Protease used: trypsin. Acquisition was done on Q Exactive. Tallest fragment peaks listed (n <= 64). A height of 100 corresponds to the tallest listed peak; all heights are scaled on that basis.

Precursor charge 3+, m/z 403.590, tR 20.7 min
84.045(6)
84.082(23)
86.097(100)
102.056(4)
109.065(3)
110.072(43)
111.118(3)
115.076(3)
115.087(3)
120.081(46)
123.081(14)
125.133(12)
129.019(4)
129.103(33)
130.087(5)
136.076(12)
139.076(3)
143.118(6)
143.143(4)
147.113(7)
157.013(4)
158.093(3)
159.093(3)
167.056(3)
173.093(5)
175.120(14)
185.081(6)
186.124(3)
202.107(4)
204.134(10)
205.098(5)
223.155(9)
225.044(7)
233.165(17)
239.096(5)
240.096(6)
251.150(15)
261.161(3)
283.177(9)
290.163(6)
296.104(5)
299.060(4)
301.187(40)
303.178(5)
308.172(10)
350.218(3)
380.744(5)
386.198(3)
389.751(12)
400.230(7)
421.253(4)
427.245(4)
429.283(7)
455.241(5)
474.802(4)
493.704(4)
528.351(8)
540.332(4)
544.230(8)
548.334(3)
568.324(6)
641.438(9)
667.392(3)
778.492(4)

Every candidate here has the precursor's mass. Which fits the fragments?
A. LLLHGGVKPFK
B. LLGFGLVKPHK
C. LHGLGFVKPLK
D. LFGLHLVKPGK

Best fit: D
Matching b and y ions: 2 for A, 4 for B, 5 for C and 12 for D.

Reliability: 99%
What each peak is: {"y1": 147.113, "y2": 204.134, "y3": 301.187, "y4": 429.283, "y5": 528.351, "y6": 641.438, "y7": 778.492, "y7^2+": 389.751, "y9^2+": 474.802, "y10^2+": 548.334, "b2": 261.161, "b5": 568.324, "y1-H2O": 129.103, "y1-NH3": 130.087, "y2-H2O": 186.124, "y3-H2O": 283.177, "a2": 233.165, "a5": 540.332, "int FG": 205.098, "int LH-CO": 223.155, "int LH": 251.150, "int GLH": 308.172, "int HLV": 350.218, "int GLHL": 421.253, "int FGLH": 455.241, "immonium K-NH3": 84.082, "immonium L/I": 86.097, "immonium H": 110.072, "immonium F": 120.081}